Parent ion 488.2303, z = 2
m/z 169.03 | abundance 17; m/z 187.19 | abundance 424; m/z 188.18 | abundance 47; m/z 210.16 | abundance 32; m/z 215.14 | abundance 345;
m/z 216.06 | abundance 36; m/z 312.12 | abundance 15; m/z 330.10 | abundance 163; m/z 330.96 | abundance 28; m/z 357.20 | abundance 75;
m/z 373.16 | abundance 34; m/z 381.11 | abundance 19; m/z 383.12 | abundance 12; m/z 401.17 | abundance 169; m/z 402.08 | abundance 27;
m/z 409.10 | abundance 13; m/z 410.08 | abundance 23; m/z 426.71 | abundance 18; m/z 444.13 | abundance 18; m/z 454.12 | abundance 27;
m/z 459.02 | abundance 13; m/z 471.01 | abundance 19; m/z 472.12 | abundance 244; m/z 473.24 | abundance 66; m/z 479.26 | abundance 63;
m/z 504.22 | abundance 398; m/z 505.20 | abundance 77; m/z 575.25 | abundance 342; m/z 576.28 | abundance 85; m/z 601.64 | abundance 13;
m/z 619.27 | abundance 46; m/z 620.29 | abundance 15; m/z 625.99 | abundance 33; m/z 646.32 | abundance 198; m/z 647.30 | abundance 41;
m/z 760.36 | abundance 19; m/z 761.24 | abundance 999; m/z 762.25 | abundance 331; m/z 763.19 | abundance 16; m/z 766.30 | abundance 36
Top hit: DVDAAFM[Oxidation]GK[Label:13C(6)] (confidence 0.99)
Elemental formula: C35[13C]6H64N10O15S; Calculated monoisotopic mass: 974.4475 Da; Mass error: -1.4 ppm; Matched intensity: 93%; Protein match: Keratin, type II cytoskeletal 1b (Krt77, Q6IFZ6); Taxon: Mus musculus; Neutral mass: 974.446 Da
Assignments: a2 (187.19); y2 (210.16); b2 (215.14); b3-H2O (312.12); b3 (330.10); y3 (357.20); a4 (373.16); b4-H2O (383.12); b4 (401.17); b4 isotope (402.08); b5-H2O (454.12); b5 (472.12); b5 isotope (473.24); precursor-H2O++ (479.26); y4 (504.22); y4 isotope (505.20); y5 (575.25); y5 isotope (576.28); b6 (619.27); b6 isotope (620.29); y6 (646.32); y6 isotope (647.30); y7 (761.24); y7 isotope (762.25); b7 (766.30)

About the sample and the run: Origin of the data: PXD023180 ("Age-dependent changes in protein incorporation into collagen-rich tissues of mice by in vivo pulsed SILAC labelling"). Taxon: Mus musculus. Conditions of this sample: treatment: pulsed SILAC heavy lysine diet. Proteolysis: trypsin. Fragmentation = CID. Expect fragment mass errors of up to 0.5 m/z.